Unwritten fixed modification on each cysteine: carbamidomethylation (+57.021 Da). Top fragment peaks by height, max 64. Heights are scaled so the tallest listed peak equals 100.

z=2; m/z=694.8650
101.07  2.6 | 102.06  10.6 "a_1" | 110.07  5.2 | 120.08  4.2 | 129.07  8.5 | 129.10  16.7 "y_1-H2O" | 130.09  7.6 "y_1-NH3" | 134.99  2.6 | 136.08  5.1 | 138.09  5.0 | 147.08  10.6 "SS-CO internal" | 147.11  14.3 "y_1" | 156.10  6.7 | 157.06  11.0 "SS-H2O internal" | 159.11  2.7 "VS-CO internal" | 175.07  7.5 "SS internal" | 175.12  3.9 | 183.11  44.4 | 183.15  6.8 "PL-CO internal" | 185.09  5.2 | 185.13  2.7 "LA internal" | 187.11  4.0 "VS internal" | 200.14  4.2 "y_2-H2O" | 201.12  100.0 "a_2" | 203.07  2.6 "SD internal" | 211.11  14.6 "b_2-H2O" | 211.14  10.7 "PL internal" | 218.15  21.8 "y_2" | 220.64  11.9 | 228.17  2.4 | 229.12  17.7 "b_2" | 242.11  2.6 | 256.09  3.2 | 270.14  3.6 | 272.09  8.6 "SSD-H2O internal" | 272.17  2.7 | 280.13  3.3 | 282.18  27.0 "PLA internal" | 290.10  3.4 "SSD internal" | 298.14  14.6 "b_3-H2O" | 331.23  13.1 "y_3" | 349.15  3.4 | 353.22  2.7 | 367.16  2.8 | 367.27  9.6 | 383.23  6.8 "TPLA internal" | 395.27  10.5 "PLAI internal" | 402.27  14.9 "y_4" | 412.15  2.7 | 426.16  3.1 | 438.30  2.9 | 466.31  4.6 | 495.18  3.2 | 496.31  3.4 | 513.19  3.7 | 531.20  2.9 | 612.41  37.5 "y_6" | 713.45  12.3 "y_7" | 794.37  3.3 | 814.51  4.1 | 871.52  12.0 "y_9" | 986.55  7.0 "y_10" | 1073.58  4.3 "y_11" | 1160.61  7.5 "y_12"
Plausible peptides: {"EVSSDGTTPLAIAK": "secure, 99%"}
Theoretical neutral mass: 1387.7195 Da; Precursor error: -2.9 ppm; Intensity explained: 72%; Bonds covered: 10 of 13; Observed mass: 1387.715 Da; Peptide ends: one end was not made by the enzyme

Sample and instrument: Protein cleavage by trypsin. Fragmentation: HCD; instrument: Q Exactive HF.